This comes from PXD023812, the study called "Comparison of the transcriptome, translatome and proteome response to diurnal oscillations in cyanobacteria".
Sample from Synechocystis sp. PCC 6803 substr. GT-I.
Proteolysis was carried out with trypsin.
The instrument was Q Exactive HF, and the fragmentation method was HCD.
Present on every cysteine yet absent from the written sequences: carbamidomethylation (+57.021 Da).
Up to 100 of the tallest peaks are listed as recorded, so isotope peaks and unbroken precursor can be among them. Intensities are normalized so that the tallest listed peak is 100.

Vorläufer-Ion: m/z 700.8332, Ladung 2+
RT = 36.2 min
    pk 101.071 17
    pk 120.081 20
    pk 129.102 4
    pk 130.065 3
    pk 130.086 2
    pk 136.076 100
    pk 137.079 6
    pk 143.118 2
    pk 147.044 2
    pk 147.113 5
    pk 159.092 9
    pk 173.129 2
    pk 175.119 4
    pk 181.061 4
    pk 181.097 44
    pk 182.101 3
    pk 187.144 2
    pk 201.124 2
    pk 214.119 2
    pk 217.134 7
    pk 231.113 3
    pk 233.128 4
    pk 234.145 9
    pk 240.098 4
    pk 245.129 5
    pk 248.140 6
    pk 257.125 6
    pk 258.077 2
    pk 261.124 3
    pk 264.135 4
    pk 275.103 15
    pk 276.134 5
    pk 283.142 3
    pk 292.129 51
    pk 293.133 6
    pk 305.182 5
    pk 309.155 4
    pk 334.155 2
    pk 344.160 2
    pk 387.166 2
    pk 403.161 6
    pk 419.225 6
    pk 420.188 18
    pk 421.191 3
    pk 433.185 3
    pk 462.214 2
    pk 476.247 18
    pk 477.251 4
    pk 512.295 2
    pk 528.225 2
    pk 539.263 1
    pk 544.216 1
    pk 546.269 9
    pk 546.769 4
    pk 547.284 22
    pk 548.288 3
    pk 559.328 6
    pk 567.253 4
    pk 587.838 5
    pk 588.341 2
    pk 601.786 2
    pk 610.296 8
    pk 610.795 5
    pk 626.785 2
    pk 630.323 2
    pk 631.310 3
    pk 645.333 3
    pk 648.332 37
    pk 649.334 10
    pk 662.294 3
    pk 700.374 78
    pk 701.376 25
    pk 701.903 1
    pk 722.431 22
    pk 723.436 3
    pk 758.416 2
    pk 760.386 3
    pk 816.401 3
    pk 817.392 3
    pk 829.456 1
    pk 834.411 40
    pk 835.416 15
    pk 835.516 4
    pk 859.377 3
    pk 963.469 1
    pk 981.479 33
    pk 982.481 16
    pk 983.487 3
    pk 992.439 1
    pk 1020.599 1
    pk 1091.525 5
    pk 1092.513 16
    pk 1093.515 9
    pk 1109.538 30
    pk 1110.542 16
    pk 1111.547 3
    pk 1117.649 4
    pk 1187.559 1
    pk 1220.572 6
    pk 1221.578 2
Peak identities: [(101.071, "imm. Q"), (120.081, "imm. F"), (129.102, "y1-H2O"), (130.086, "y1-NH3"), (136.076, "imm. Y"), (137.079, "imm. Y M+1"), (147.113, "y1"), (159.092, "imm. W"), (234.145, "y2"), (248.140, "int QF-CO"), (257.125, "int QQ"), (264.135, "a2"), (275.103, "b2-NH3"), (276.134, "int QF"), (292.129, "b2"), (293.133, "b2 M+1"), (305.182, "y3"), (334.155, "int FW"), (403.161, "b3-NH3"), (419.225, "y4"), (420.188, "b3"), (421.191, "b3 M+1"), (462.214, "int QFW"), (476.247, "y5"), (477.251, "y5 M+1"), (539.263, "a4"), (546.269, "y10-H2O 2+"), (546.769, "y10-H2O 2+ M+1"), (547.284, "y6"), (548.288, "y6 M+1"), (567.253, "b4"), (610.296, "y11-H2O 2+"), (610.795, "y11-H2O 2+ M+1"), (630.323, "y7-H2O"), (631.310, "y7-NH3"), (648.332, "y7"), (649.334, "y7 M+1"), (816.401, "y8-H2O"), (817.392, "y8-NH3"), (834.411, "y8"), (835.416, "y8 M+1"), (963.469, "y9-H2O"), (981.479, "y9"), (982.481, "y9 M+1"), (983.487, "y9 M+2"), (1091.525, "y10-H2O"), (1092.513, "y10-NH3"), (1093.515, "y10-NH3 M+1"), (1109.538, "y10"), (1110.542, "y10 M+1"), (1111.547, "y10 M+2"), (1220.572, "y11-NH3"), (1221.578, "y11-NH3 M+1")]
Candidates, best first:
1. YQQFWTAGNASK, probability 99%
Modifications: none
Monoisotopic mass: 1399.6521 Da
Precursor mass error: -0.2 ppm
Matched intensity: 69%
Bond coverage: 10 of 11
Protein match: Fructose-bisphosphate aldolase class 2 (fbaA, Q55664)
Organism: Synechocystis sp.
Measured neutral mass: 1399.652 Da
Residues the ladder does not order: Y1-Q2